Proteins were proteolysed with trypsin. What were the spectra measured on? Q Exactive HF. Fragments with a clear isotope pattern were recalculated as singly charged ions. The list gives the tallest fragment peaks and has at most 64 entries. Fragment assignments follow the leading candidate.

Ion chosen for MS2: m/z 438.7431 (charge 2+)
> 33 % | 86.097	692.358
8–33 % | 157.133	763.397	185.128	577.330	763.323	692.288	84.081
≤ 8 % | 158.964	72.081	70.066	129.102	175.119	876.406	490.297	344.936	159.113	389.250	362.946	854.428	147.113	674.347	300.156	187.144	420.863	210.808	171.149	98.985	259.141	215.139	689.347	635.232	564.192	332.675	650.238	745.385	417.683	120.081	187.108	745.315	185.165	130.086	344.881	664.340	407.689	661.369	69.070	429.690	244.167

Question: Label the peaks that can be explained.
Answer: y1 +R = 175.119, y3 +IT = 389.250, y4 +T = 490.297, y5 +S = 577.330, y6 +D = 692.358, y7 +A = 763.397, b2 +LA = 185.128, b3 +D = 300.156, y2-NH3 = 259.141, y6-H2O = 674.347, y7-H2O = 745.385, a2 = 157.133, internal TI-CO = 187.144, internal TI = 215.139, imm(L/I) = 86.097

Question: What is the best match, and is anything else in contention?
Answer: LADSTITR (confidence 99%)

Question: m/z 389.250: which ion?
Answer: The m/z 389.250 peak is y3, meaning the last 3 residues (ITR), charge 1+.

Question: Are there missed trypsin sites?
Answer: Zero.